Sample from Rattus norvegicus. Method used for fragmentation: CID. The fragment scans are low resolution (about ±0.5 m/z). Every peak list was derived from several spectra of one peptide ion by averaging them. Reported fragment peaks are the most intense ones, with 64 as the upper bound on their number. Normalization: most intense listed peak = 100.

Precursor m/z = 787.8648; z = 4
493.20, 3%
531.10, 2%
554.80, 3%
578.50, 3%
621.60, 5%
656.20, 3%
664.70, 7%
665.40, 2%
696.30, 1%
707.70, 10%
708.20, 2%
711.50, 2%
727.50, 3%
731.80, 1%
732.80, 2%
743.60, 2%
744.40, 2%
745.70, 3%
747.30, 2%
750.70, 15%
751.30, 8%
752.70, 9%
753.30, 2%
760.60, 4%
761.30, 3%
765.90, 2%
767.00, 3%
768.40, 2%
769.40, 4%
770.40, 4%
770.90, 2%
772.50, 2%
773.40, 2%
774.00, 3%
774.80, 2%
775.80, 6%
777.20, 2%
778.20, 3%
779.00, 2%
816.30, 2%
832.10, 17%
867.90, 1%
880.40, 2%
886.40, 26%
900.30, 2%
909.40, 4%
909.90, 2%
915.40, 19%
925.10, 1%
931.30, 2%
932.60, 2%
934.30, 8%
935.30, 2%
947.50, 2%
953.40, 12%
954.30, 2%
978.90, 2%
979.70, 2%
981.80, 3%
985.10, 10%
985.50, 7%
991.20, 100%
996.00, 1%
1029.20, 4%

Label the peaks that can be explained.
y5 at 493.20, y6 +Y at 656.20, y8 +DE at 900.30, y9 +E at 1029.20, b9 at 909.40, b22+++ at 707.70, b23+++ +E at 750.70, b26+++ +DEY at 886.40, b27+++ +S at 915.40, b29+++ +GG at 953.40, b30+++ +L at 991.20

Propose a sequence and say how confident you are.
KKSPATPQAKPEGAAGAAAEEEEDEYSGGLC[Carbamidomethyl] (99%)

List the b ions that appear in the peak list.
b9, b22, b23, b26, b27, b29 and b30.

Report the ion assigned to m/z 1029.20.
m/z 1029.20 = y9; the last 9 residues (EDEYSGGLC), charge 1+.

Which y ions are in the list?
y5, y6, y8 and y9.

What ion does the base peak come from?
Ion: b30+++. m/z: 991.20. Corresponds to the first 30 residues (KKSPATPQAKPEGAAGAAAEEEEDEYSGGL), charge 3+.